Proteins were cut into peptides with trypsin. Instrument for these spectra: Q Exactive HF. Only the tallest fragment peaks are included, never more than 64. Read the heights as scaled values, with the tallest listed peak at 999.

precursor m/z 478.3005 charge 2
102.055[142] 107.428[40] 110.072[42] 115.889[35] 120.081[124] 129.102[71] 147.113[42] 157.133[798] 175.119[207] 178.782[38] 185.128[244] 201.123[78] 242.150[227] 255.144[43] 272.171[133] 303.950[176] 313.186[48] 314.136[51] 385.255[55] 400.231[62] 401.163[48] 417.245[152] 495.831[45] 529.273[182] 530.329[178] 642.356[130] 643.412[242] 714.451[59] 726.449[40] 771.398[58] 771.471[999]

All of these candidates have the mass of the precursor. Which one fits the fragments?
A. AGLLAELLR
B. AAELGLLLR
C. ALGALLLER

Candidate C. Matched b and y ions stand at 4 for A, 1 for B and 9 for C.

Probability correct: 0.99
Matched peaks:
175.119  y1
417.245  y3
530.329  y4
643.412  y5
714.451  y6
771.471  y7
185.128  b2
242.150  b3
313.186  b4
157.133  a2
102.055  imm(E)